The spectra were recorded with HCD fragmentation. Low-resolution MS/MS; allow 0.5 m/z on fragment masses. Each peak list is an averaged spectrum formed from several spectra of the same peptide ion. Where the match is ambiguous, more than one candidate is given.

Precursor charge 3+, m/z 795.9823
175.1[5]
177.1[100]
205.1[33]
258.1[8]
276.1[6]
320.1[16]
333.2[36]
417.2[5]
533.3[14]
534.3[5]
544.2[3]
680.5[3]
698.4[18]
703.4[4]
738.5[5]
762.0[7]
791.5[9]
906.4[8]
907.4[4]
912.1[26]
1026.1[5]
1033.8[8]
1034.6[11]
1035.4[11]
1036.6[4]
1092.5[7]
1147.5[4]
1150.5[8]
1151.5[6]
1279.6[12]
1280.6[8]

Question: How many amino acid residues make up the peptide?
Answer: It contains 22 residues.

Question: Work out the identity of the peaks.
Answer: a2 = 177.1, b2 = 205.1, y2-H2O = 258.1, y2 = 276.1, b3 = 320.1, y3 = 333.2, y5 = 533.3, y5 13C = 534.3, y7 = 791.5, y8 = 906.4, y8 13C = 907.4, y17^2+ = 912.1, y19^2+ = 1033.8, y9 = 1035.4, y9 13C = 1036.6, y10 = 1150.5, y10 13C = 1151.5, y11 = 1279.6, y11 13C = 1280.6

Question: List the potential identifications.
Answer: GFDEDGDEGGKEDEDEETVGEK
Assignment confidence: confident, 99%
Close rivals: none in contention

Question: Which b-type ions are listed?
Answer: b2 and b3.

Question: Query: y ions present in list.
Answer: y2, y3, y5, y7, y8, y9, y10, y11, y17 and y19.

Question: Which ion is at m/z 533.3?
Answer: m/z 533.3 is labelled y5, which refers to the last 5 residues (TVGEK), charge 1+.

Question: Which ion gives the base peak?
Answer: m/z: 177.1 | Ion: a2 | Description: the first 2 residues (GF), charge 1+, minus CO